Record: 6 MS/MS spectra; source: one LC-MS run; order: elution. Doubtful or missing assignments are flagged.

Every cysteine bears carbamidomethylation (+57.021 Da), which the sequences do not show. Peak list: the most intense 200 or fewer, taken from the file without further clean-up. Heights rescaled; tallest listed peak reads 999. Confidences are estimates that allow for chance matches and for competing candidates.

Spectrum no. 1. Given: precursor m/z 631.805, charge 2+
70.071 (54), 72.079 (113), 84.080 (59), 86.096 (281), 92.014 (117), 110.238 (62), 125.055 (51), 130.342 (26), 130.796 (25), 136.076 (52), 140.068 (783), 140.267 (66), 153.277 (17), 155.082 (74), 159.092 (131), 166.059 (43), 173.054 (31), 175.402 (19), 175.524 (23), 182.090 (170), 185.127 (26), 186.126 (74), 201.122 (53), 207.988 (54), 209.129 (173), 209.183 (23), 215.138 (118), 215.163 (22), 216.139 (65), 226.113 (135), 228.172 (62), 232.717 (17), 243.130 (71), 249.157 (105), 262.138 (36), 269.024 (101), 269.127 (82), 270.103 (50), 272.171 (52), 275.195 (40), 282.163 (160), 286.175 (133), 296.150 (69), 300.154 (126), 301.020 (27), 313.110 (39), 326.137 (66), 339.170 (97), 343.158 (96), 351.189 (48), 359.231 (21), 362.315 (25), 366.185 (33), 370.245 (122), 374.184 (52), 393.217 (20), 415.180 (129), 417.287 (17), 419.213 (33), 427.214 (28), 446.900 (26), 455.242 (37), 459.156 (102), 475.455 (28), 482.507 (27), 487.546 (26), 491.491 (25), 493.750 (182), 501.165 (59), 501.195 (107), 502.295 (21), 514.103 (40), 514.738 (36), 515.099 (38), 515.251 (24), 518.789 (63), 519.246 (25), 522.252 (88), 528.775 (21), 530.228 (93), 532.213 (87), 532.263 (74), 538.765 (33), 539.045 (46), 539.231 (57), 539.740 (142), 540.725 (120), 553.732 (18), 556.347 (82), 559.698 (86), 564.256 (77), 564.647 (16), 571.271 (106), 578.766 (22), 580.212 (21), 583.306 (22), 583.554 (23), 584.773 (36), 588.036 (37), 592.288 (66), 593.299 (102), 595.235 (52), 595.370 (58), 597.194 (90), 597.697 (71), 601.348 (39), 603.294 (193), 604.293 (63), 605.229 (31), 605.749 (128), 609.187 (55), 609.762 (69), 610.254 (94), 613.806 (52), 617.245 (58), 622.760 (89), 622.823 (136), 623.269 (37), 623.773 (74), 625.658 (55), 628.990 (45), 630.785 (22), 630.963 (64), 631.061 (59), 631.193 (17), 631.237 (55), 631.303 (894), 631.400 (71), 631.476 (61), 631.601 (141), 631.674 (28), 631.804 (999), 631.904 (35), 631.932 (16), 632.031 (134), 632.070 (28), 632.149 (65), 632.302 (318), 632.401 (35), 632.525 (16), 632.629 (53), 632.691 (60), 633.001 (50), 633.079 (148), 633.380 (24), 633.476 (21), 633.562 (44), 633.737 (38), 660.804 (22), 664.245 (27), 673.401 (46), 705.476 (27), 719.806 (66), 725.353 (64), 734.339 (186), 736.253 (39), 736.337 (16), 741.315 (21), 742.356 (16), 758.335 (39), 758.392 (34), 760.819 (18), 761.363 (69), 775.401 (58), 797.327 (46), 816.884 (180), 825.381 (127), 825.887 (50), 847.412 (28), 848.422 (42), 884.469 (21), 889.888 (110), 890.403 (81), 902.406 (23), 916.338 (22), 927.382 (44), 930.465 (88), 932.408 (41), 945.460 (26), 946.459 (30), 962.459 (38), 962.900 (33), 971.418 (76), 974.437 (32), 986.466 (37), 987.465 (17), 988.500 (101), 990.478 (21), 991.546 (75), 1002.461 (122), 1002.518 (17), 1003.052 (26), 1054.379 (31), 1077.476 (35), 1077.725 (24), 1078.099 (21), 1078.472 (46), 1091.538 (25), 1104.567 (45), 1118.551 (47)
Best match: LADDLMAHYGR selected as M+1, more likely than not
Annotated peaks:
y4 532.263
y5 603.294
y6 734.339
y7 847.412
y8 962.459
y9 1077.476
b2 185.127
b3 300.154
b4 415.180
precursor++ 631.303
L/I immonium 86.096
Y immonium 136.076
y5 M+1 604.293
y7 M+1 848.422
y9 M+1 1078.472

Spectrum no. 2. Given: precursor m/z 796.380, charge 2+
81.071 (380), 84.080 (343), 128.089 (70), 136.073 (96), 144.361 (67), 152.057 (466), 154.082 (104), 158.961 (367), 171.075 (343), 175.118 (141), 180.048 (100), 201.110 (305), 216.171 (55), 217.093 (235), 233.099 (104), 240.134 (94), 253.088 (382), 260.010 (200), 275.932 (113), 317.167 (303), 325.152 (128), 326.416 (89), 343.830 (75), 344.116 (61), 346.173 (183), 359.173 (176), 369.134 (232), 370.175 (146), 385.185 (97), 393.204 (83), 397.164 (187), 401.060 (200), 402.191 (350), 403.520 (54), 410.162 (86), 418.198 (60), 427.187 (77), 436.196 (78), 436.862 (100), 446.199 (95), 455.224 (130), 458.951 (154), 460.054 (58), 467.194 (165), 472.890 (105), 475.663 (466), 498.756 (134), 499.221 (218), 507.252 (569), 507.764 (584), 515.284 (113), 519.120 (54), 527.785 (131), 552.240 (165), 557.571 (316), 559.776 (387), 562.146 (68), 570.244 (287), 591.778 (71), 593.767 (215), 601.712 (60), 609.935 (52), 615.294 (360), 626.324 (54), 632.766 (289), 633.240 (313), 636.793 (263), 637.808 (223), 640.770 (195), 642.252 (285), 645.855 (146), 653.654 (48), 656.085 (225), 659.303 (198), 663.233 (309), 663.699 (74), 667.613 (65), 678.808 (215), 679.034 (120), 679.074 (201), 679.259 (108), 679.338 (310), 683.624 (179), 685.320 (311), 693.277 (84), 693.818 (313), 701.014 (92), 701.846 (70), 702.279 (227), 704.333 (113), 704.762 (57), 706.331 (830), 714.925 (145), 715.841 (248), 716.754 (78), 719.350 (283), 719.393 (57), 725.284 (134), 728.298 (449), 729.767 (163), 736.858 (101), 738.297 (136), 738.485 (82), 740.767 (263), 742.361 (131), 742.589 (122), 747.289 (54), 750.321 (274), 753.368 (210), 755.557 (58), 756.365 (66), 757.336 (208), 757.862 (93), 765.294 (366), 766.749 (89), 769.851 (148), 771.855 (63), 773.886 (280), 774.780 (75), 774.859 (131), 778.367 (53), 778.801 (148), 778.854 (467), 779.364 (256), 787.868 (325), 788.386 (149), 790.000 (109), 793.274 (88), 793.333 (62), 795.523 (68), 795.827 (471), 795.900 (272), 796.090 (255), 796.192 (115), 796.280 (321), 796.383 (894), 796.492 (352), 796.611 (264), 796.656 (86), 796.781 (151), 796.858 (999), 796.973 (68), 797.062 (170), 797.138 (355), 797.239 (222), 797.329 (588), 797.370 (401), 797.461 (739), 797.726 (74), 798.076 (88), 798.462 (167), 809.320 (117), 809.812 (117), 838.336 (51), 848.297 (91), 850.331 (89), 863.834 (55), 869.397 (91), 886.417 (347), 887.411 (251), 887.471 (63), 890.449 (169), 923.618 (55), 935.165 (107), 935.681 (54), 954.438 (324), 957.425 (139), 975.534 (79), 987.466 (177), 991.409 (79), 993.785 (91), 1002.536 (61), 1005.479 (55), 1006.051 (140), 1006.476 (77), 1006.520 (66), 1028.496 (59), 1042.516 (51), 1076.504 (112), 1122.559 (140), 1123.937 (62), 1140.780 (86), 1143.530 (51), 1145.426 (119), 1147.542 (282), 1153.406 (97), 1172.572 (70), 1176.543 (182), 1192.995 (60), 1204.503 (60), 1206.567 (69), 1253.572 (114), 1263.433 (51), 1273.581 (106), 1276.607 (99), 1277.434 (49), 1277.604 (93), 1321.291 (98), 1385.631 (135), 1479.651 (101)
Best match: no peptide assigned

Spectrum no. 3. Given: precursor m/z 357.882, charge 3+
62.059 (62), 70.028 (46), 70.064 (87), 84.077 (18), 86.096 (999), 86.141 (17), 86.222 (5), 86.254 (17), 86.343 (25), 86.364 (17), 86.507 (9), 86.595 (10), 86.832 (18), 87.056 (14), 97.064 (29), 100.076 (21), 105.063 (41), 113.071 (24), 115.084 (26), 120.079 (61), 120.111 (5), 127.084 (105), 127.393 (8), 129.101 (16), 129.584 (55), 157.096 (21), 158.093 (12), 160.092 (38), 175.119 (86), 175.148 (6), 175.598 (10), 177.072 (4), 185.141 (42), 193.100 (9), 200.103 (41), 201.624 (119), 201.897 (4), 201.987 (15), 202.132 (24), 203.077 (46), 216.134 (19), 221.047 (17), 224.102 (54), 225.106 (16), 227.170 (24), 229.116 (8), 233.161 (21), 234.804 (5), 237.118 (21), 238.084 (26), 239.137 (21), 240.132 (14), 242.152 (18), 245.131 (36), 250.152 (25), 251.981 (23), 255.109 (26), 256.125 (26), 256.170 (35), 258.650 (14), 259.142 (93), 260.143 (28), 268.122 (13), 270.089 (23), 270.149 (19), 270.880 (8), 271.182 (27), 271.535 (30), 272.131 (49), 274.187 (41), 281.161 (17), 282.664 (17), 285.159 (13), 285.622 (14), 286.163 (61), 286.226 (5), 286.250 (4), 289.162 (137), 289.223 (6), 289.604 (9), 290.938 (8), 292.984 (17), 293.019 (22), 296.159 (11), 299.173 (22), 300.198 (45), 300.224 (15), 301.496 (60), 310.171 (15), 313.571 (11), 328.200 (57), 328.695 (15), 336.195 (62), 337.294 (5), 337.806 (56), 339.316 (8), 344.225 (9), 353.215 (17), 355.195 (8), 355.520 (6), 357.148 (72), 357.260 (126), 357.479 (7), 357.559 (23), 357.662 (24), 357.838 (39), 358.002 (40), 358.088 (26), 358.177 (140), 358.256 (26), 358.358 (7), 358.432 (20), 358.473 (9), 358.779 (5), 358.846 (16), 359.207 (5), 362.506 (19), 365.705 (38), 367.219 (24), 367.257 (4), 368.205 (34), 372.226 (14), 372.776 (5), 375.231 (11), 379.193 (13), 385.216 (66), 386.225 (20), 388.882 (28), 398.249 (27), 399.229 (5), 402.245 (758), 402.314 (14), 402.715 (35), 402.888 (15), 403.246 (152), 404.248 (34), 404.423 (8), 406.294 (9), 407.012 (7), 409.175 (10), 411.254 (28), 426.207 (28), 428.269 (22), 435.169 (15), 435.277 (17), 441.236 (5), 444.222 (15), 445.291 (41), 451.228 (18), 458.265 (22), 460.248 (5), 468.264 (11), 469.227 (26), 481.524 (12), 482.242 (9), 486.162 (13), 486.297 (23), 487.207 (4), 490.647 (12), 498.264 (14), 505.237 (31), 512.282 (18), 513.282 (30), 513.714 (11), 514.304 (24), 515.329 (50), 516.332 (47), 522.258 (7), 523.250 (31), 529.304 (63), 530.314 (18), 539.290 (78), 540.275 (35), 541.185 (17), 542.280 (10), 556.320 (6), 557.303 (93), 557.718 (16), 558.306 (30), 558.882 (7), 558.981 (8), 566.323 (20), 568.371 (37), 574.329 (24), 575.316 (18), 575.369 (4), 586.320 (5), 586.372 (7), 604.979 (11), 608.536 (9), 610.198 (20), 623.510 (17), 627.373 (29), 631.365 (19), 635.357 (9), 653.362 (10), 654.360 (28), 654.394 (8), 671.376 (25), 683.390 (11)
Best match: SK(+43.01)INALLNR, more likely than not or (+43.01)-SKINALLNR, less likely
The site of the modification is ambiguous.
Annotated peaks, assuming the first:
y1 175.119
y2 289.162
y3 402.245
y3++ 201.624
y4 515.329
y5 586.372
b2 259.142
b3 372.226
b5 557.303
y1-NH3 158.093
y2-NH3 272.131
y3-NH3 385.216
b3-NH3 355.195
b5-H2O 539.290
b5-NH3 540.275
b5-H2O++ 270.149
b6-NH3 653.362
a3 344.225
int. INA 299.173
L/I immonium 86.096
N immonium 87.056
b2 M+1 260.143
b5 M+1 558.306

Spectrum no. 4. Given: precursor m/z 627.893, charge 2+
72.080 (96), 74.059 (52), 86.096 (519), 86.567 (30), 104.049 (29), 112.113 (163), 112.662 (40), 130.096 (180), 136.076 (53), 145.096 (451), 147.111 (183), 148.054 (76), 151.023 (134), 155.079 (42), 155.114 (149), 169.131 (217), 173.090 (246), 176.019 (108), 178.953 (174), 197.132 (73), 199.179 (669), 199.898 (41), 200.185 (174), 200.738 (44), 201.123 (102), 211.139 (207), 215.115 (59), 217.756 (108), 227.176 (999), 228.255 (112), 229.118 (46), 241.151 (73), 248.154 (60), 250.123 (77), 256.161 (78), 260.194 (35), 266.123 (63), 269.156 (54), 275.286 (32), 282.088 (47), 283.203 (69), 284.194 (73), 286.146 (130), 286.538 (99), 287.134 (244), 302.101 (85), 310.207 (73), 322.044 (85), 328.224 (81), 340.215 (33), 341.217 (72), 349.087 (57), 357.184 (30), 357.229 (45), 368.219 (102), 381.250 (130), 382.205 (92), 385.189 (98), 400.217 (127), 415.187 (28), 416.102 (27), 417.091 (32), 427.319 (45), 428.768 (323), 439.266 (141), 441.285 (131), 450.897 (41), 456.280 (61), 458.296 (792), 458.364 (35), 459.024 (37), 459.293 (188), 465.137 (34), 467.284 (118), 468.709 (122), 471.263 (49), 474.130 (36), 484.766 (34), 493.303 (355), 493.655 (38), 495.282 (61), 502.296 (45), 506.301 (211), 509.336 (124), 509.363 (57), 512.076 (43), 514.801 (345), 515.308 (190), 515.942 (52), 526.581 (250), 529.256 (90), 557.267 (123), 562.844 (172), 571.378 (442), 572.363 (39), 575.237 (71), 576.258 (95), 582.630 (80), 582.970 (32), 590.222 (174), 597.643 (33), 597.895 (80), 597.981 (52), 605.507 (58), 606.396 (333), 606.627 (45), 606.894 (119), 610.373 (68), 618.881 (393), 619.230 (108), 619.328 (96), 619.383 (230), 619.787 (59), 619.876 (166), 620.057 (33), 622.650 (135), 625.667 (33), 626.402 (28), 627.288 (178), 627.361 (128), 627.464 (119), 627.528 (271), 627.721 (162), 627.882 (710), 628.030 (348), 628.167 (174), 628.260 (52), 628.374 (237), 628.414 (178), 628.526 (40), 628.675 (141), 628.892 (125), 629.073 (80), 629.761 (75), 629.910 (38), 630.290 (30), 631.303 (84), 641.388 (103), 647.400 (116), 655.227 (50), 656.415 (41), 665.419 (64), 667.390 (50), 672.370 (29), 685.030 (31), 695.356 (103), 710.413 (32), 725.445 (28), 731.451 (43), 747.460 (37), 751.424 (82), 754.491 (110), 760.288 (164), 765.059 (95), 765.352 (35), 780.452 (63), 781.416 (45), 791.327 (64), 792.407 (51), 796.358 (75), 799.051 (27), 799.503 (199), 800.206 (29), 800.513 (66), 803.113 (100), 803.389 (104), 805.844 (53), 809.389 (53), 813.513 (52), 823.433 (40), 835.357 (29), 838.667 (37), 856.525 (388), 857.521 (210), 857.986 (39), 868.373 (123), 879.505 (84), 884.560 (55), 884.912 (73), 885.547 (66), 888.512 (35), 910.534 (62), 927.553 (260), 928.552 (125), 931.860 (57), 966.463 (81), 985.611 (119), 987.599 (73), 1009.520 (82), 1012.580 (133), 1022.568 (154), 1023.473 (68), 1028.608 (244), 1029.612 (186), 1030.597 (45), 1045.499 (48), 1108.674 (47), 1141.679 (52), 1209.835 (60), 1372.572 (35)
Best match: ILTAGGK(+43.01)LPLTK, highly likely
Annotated peaks:
y1 147.111
y4 458.296
y5 571.378
y7 799.503
y8 856.525
y8++ 428.768
y9 927.553
y10 1028.608
y10++ 514.801
y11 1141.679
b2 227.176
b3 328.224
b5 456.280
b11 1108.674
y6-NH3 725.445
y9-NH3 910.534
y10-NH3++ 506.301
y11-NH3++ 562.844
b3-H2O 310.207
b4-H2O 381.250
b6-H2O 495.282
b8-NH3 780.452
b9-NH3++ 439.266
a2 199.179
precursor-H2O++ 618.881
int. TA-CO 145.096
int. TA 173.090
int. TAGG 287.134
int. AGGK(+43.01) 357.184
T immonium 74.059
L/I immonium 86.096
a2 M+1 200.185
precursor-H2O++ M+1 619.383
y7 M+1 800.513
y8 M+1 857.521
y9 M+1 928.552
y10 M+1 1029.612

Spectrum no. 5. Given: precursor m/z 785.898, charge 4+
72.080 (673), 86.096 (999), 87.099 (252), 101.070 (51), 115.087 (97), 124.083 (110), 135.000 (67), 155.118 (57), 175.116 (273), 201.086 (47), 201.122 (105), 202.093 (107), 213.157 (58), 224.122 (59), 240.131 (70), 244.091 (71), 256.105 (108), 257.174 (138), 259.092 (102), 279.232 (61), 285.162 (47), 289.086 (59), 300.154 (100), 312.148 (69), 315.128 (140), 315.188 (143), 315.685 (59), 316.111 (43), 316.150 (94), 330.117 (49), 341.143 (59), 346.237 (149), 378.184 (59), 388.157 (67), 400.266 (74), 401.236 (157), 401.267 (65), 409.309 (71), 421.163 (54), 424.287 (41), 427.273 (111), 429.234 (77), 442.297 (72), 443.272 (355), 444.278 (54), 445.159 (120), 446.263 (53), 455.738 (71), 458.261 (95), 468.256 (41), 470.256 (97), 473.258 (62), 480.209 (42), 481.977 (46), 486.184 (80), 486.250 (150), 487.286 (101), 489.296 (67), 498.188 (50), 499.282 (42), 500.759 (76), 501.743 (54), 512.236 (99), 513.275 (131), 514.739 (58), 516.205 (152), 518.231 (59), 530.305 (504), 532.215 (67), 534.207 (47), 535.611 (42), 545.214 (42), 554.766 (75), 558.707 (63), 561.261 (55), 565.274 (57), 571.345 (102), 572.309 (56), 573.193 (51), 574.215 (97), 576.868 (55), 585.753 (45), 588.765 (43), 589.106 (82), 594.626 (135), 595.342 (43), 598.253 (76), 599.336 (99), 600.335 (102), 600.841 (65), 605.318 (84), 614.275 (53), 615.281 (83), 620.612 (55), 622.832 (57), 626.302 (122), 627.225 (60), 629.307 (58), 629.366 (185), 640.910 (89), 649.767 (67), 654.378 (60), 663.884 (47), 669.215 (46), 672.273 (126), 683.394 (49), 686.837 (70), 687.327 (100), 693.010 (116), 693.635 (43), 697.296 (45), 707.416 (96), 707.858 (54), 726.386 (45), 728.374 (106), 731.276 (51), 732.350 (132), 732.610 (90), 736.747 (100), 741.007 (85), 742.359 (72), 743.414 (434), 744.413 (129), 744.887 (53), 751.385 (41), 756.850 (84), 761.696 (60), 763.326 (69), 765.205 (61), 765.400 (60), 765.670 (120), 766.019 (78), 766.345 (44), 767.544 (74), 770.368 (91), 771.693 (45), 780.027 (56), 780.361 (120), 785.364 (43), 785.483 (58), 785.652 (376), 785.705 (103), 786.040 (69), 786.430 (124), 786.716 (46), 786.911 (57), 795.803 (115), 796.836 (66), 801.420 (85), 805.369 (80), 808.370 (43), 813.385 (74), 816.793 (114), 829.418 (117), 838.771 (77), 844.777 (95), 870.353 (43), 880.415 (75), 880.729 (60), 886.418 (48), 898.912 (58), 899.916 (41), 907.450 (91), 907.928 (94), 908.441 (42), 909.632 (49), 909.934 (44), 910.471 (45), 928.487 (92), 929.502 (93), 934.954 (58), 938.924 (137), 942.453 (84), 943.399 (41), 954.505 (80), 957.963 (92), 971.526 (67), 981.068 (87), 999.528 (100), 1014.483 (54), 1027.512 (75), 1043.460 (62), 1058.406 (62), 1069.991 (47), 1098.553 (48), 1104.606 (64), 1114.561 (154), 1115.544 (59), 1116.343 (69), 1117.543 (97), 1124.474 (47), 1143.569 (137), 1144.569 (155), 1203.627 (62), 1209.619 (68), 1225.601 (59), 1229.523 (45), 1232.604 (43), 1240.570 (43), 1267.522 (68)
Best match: LSDIGIETVADLVGADAEEVGDDINVSPK(+43.01)R, highly likely
Annotated peaks:
y1 175.116
y3 443.272
y4 530.305
y5 629.366
y5++ 315.188
y6 743.414
y8 971.526
y10 1143.569
y17++ 907.928
y27+++ 942.453
b2 201.122
b3 316.150
b4 429.234
b5 486.250
b6 599.336
b7 728.374
b8 829.418
b9 928.487
b10 999.528
b11 1114.561
y4-NH3 513.275
y6-NH3 726.386
y8-NH3 954.505
y11-NH3 1225.601
y13-NH3++ 742.359
y17-H2O++ 898.912
b9-H2O 910.471
b12-H2O 1209.619
a4 401.236
a5 458.261
a6 571.345
int. AE 201.086
int. LV 213.157
int. GAD 244.091
int. EE 259.092
int. GIE 300.154
int. GADA 315.128
int. DAE 316.111
V immonium 72.080
L/I immonium 86.096
y3 M+1 444.278
y6 M+1 744.413
y10 M+1 1144.569

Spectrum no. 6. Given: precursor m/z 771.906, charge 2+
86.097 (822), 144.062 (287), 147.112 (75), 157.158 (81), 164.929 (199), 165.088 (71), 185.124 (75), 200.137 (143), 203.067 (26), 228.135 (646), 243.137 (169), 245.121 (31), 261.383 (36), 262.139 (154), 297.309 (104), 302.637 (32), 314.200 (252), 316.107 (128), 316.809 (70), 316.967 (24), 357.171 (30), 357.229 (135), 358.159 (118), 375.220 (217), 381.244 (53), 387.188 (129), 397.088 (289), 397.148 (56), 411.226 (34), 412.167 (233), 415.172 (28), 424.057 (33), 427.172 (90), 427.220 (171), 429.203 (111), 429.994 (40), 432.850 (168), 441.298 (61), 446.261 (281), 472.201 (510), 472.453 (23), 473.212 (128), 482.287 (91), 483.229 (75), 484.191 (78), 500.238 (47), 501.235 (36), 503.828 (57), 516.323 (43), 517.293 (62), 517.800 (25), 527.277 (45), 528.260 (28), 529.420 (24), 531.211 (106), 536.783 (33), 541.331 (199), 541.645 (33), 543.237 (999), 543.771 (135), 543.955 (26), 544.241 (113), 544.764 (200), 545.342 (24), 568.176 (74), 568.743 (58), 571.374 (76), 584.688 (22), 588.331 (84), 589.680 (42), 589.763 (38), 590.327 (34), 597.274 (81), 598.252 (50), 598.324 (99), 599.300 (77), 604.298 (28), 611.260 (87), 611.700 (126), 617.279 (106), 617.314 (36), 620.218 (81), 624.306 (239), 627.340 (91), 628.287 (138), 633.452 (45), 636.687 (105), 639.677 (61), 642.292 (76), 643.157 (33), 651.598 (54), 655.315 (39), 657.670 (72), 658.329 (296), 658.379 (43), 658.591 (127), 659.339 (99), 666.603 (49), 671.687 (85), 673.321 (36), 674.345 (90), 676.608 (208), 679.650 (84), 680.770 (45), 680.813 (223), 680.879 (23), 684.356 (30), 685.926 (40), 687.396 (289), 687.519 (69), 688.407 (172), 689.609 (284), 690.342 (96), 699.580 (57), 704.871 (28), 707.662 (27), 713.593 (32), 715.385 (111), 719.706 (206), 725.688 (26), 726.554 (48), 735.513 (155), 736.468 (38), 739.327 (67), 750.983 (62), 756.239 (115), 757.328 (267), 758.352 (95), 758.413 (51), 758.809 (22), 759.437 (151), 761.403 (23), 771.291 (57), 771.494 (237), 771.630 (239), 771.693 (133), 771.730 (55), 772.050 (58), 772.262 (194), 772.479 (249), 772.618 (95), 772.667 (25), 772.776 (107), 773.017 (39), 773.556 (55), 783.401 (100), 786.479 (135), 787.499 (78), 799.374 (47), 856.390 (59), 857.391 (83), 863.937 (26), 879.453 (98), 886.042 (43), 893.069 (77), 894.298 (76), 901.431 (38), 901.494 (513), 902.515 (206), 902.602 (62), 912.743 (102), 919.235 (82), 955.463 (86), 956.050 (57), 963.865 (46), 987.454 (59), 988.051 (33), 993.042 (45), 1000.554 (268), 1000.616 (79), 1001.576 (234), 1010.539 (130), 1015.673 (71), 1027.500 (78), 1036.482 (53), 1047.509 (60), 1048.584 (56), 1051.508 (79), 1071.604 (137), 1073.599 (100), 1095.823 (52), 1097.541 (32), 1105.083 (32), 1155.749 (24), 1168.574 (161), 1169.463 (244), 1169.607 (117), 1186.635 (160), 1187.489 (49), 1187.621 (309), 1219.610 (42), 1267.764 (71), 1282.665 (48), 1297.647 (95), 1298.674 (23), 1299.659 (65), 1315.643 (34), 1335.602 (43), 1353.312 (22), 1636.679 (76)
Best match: (+43.01)-AIEDAVDVVAAAIDK, highly likely
Annotated peaks:
y1 147.112
y2 262.139
y3 375.220
y4 446.261
y5 517.293
y6 588.331
y7 687.396
y8 786.479
y9 901.494
y10 1000.554
y11 1071.604
y12 1186.635
y13 1315.643
y13++ 658.329
b2 228.135
b3 357.171
b4 472.201
b5 543.237
b7 757.328
b8 856.390
b9 955.463
b11 1097.541
b12 1168.574
y12-NH3 1169.607
y13-H2O 1297.647
b6-H2O 624.306
b7-H2O 739.327
a2 200.137
int. IED 358.159
L/I immonium 86.097
b5 M+1 544.241

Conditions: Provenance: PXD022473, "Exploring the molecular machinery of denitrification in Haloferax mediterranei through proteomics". Source species: Haloferax mediterranei ATCC 33500. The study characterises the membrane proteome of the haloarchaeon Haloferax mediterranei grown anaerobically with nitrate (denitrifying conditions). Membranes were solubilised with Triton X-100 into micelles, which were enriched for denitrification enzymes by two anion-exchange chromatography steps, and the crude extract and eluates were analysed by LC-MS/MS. Conditions of this sample: strain: R-4 (ATCC 33500); material: membrane fraction (detergent micelles); genotype: wild type; treatment: anaerobic with 50 mM nitrate (denitrifying); time: 6 days anaerobic incubation; medium: 20% salt water with 0.5% yeast extract; extract: Triton X-100 solubilised membrane proteins; method: reversed-phase peptide LC, positive ESI QTOF, Auto MS/MS. Digestion: trypsin. For these spectra the fragmentation method was CID.